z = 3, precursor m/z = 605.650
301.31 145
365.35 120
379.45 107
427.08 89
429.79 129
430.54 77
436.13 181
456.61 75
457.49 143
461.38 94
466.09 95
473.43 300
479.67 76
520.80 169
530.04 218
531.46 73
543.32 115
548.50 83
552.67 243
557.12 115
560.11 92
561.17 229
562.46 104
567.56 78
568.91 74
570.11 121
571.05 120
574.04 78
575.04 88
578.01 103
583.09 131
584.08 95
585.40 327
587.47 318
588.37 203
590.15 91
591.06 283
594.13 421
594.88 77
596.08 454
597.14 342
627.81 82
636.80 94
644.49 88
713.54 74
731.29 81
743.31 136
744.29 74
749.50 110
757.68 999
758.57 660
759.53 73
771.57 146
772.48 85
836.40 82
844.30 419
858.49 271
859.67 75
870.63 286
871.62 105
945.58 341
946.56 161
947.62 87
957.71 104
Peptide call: SSRPDTLLSSE[+57.0215]QRPGK
How sure: moderate, 75%
Runners-up: other, very weak, 25%
Measured neutral mass: 1813.928 Da
Annotated peaks:
301.31 145 y3
365.35 120 n/a
379.45 107 b7^2
427.08 89 n/a
429.79 129 n/a
430.54 77 n/a
436.13 181 b8^2
456.61 75 n/a
457.49 143 y4
461.38 94 n/a
466.09 95 n/a
473.43 300 y8^2
479.67 76 b9^2
520.80 169 n/a
530.04 218 y9^2
531.46 73 n/a
543.32 115 b5
548.50 83 n/a
552.67 243 n/a
557.12 115 n/a
560.11 92 n/a
561.17 229 n/a
562.46 104 n/a
567.56 78 y5-H2O
568.91 74 n/a
570.11 121 n/a
571.05 120 n/a
574.04 78 n/a
575.04 88 n/a
578.01 103 n/a
583.09 131 n/a
584.08 95 n/a
585.40 327 y5
587.47 318 n/a
588.37 203 n/a
590.15 91 n/a
591.06 283 n/a
594.13 421 n/a
594.88 77 n/a
596.08 454 n/a
597.14 342 n/a
627.81 82 n/a
636.80 94 n/a
644.49 88 b6
713.54 74 n/a
731.29 81 n/a
743.31 136 y13^2
744.29 74 n/a
749.50 110 n/a
757.68 999 b7 or b13^2
758.57 660 n/a
759.53 73 n/a
771.57 146 y6
772.48 85 y6+i
836.40 82 n/a
844.30 419 n/a
858.49 271 y7
859.67 75 y7+i
870.63 286 b8
871.62 105 b8+i
945.58 341 y8
946.56 161 y8+i
947.62 87 n/a
957.71 104 b9

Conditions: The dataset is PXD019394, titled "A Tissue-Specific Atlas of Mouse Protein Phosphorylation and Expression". The sample was prepared from Mus musculus. Experimental condition: run type: fraction series; material: brain; extract: whole proteome, in-gel tryptic digest; fraction: 1. Digestion: trypsin. Instrument: LTQ Orbitrap; fragmentation: CID. Fragment masses are of low resolution, good to about 0.5 m/z.